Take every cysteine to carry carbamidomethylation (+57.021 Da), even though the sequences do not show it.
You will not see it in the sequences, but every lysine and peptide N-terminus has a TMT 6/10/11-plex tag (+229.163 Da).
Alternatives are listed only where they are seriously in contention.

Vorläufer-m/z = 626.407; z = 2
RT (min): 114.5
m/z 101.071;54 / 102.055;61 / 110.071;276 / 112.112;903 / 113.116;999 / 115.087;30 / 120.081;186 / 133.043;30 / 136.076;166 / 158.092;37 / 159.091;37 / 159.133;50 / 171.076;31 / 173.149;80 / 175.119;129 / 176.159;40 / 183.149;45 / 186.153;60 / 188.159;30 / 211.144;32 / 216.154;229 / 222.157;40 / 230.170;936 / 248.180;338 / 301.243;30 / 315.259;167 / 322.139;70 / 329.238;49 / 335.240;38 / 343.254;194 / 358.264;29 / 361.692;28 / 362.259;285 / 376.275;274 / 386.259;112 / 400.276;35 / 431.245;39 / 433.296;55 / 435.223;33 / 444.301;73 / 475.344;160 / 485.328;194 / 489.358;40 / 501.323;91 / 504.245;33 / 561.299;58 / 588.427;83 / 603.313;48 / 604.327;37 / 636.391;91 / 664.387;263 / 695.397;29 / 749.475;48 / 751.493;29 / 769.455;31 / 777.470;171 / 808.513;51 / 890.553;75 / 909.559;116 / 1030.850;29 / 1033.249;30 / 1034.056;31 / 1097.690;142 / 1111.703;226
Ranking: {"LTVFSVK": "doubtful, 25%", "LSSFIVK": "doubtful, 20%", "LYTGLVK": "doubtful, 15%"}
Neutral mass: 1250.799 Da
What each peak is for the leading candidate: 120.081 [imm F], 230.170 [cleaved tag], 315.259 [a1], 343.254 [b1], 358.264 [y1-H2O], 376.275 [y1], 444.301 [b2], 475.344 [y2], 749.475 [a5], 777.470 [b5], 808.513 [y5], 909.559 [y6]

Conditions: The sample analysed here came from Mus musculus. Sample conditions: material: primary lung fibroblasts; tmt channels: control, hypoosmotic, hyperosmotic, low temperature, high temperature (duplicates) mixed in one run. The proteins were cleaved with trypsin. The measurements used Q Exactive as the mass spectrometer and HCD for fragmentation.